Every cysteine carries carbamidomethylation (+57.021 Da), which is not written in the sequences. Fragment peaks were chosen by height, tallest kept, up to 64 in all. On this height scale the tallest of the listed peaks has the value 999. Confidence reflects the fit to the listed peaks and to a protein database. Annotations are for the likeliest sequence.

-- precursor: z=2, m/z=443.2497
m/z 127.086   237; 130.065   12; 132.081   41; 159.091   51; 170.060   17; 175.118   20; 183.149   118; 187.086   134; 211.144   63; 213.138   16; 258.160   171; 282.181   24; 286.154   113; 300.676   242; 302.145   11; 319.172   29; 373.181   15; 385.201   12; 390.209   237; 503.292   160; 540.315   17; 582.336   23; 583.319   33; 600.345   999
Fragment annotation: y(1) at 175.118; y(3) at 319.172; y(4) at 390.209; y(5) at 503.292; y(6) at 600.345; y(6)++ at 300.676; b(2) at 286.154; y(3)-NH3 at 302.145; y(4)-NH3 at 373.181; y(6)-H2O at 582.336; y(6)-NH3 at 583.319; y(7)-NH3++ at 385.201; a(2) at 258.160; internal PL-CO at 183.149; internal PL at 211.144; internal PLA at 282.181; imm(W) at 159.091
Interpretation: VWPLASGR, near certain, 99%
Precursor error: -2.2 ppm; Intensity explained: 83%; Backbone bonds with an ion: 5 of 7; Protein: F-box/WD repeat-containing protein 4 (FBXW4, P57775); Position in protein: 226-233; Species: Homo sapiens; Precursor neutral mass: 884.485 Da

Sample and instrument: Sample organism: Homo sapiens. The proteins were cleaved with trypsin. Fragmentation mode: HCD.